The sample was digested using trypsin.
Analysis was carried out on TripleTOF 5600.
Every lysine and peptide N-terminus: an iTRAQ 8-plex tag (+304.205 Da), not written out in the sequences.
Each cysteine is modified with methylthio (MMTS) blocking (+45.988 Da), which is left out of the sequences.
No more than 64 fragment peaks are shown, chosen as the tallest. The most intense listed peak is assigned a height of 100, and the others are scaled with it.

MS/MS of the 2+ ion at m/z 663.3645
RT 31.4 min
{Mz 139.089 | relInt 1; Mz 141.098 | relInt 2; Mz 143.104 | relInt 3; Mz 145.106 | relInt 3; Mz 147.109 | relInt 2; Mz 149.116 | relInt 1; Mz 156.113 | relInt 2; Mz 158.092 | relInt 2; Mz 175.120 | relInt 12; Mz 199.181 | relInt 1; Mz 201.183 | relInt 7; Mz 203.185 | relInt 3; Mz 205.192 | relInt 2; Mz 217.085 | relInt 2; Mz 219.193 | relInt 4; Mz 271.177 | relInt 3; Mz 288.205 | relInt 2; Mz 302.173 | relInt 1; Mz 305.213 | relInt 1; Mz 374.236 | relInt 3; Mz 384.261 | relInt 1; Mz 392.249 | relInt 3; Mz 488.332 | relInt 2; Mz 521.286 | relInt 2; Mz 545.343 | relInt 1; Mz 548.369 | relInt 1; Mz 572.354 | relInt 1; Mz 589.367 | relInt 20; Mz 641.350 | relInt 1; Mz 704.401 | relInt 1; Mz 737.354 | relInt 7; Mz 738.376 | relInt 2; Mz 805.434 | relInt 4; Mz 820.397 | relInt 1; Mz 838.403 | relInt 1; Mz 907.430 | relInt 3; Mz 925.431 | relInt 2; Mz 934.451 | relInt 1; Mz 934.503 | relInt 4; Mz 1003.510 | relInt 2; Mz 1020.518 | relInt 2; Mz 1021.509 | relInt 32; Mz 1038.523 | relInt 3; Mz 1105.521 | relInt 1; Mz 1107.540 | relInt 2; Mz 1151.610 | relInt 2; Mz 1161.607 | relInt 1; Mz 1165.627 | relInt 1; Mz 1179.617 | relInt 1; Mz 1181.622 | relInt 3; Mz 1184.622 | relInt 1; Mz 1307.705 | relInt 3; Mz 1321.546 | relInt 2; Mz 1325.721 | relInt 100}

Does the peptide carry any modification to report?
Negative.

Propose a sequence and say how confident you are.
SETDTSLIR, very strong, 99%

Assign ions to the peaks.
175.12 is y1 | 288.21 is y2 | 589.37 is y5 | 704.40 is y6 | 805.43 is y7 | 392.25 is b1 | 521.29 is b2 | 737.35 is b4 | 838.40 is b5 | 925.43 is b6 | 1038.52 is b7 | 1151.61 is b8 | 158.09 is y1-NH3 | 271.18 is y2-NH3 | 384.26 is y3-NH3 | 820.40 is b5-H2O | 907.43 is b6-H2O | 1020.52 is b7-H2O | 1325.72 is precursor | 302.17 is TSL internal | 305.21 is whole tag

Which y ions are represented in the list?
y1, y2, y5, y6 and y7.

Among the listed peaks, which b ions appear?
b1, b2, b4, b5, b6, b7 and b8.

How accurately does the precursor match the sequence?
Error in ppm: +0.3 (calculated m/z 663.3643).

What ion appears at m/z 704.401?
The ion observed at m/z 704.401 is y6. It represents the last 6 residues (DTSLIR), charge 1+.